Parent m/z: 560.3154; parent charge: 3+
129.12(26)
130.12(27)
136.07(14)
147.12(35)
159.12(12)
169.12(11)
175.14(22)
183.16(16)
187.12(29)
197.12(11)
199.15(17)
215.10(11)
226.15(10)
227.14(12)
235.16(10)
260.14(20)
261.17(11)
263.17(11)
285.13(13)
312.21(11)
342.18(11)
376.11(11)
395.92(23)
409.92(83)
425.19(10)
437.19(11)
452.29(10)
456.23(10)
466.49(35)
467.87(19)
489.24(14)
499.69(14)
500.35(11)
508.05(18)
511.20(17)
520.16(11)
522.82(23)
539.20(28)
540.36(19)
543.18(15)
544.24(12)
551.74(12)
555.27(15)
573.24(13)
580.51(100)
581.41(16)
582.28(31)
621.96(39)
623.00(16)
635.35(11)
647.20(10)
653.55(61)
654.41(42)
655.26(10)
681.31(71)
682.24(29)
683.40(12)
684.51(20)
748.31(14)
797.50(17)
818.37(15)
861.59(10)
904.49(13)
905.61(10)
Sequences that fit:
  RQPEAVHLLDM[Oxidation]ILK (confident)
Monoisotopic mass: 1677.9236 Da
Precursor mass error: +0.5 ppm
Explained intensity: 48%
Order not fixed by the main ion series: R1-Q2, P3-E4
Annotated peaks: 129.12 -> a1 or y1-H2O, 147.12 -> y1, 187.12 -> y3²⁺, 260.14 -> y2, 285.13 -> b2, 409.92 -> b7²⁺, 466.49 -> b8²⁺, 499.69 -> y8²⁺, 511.20 -> b4, 520.16 -> y4, 522.82 -> b9²⁺, 580.51 -> b10²⁺, 582.28 -> b5, 635.35 -> y5, 653.55 -> b11²⁺, 681.31 -> b6, 682.24 -> b6+i, 748.31 -> y6, 818.37 -> b7

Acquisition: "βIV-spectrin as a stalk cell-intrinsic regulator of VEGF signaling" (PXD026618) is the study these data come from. Derived from Mus musculus. Sample details: material: endothelial cells. The experiment used Orbitrap Fusion Lumos as its mass spectrometer. Fragments were measured at unit resolution, so match them within 0.5 m/z.